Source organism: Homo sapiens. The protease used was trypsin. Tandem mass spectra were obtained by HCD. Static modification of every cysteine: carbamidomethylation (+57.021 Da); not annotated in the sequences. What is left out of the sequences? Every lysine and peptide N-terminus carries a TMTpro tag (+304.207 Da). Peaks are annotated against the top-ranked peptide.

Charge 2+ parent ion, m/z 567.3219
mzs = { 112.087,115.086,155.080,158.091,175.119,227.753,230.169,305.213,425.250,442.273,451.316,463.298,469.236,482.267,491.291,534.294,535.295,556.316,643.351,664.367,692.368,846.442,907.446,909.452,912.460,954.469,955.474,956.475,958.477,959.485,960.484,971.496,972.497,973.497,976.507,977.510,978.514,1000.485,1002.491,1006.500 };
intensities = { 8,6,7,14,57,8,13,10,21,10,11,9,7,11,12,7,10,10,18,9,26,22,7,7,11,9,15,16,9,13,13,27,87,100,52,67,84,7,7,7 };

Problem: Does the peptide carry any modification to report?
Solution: Modifications to report: none.

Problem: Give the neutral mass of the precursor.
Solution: 1132.629 Da, found by subtracting 1.00728 from the m/z and multiplying the difference by 2.

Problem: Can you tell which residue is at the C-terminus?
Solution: R, that is, arginine.

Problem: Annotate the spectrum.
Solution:
- imm. R-NH3, 112.087
- y1-NH3, 158.091
- y1, 175.119
- intact tag, 305.213
- y4-NH3, 425.250
- y4, 442.273
- a1, 463.298
- y5-NH3, 482.267
- b1, 491.291
- y6, 556.316
- y7, 643.351
- a4, 664.367
- b4, 692.368
- b6, 846.442

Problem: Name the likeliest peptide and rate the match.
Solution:
1. WSGGPGLR 99%

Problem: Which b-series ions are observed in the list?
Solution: b1, b4 and b6.

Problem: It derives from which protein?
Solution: Rho guanine nucleotide exchange factor 17 (ARHGEF17, Q96PE2), residues 22 to 29.